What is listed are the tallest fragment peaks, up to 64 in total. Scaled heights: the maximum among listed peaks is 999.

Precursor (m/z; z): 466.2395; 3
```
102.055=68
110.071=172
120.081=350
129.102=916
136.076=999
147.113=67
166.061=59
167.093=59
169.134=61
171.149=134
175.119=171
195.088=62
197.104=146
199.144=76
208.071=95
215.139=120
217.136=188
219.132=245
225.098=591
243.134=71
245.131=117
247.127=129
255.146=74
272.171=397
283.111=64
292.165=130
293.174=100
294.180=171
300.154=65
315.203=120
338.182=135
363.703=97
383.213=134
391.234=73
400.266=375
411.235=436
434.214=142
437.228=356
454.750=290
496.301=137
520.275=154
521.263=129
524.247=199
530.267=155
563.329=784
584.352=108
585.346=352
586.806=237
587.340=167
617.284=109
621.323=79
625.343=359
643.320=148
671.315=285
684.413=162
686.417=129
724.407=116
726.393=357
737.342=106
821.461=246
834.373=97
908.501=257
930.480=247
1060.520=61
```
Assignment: SHLEGFYYKPR
Estimated confidence: 0.99
Calculated mass: 1395.6935 Da
Mass error: +2.2 ppm
Matched intensity: 52%
Bond coverage: 10 of 10
Protein: DNA polymerase III subunit alpha (Amuc_0374, B2UNA1)
Species: Akkermansia muciniphila
Neutral mass: 1395.697 Da
Order not fixed by the main ion series: none
Peak identities: Imm-E at 102.055, Imm-H at 110.071, Imm-F at 120.081, Imm-Y at 136.076, y1 at 175.119, a2 at 197.104, int(LE-CO) at 215.139, b2 at 225.098, int(LE) at 243.134, y2-NH3 at 255.146, y2 at 272.171, int(LEG) at 300.154, b3 at 338.182, y5^2 at 363.703, y3 at 400.266, y10^3 at 437.228, y8-H2O^2 at 521.263, b5 at 524.247, y8^2 at 530.267, y4 at 563.329, y9^2 at 586.806, a6 at 643.320, b6 at 671.315, y5 at 726.393, b7 at 834.373, y7 at 930.480
Probable second peptide in the scan: YKVVSPVELHAR (3+, m/z 466.60): b2 at 292.165, y3 at 383.213, b3 at 391.234, y4 at 496.301, y5 at 625.343, y6 at 724.407, y7 at 821.461

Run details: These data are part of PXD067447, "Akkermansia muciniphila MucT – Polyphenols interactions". The analysed material came from Akkermansia muciniphila ATCC BAA-835. Sample conditions: strain: MucT (ATCC BAA-835); material: cells; medium: basal medium; treatment: vehicle control; time: 21 h. The digesting enzyme was trypsin. Peptides were fragmented with HCD and the spectra were recorded on Orbitrap Exploris 480.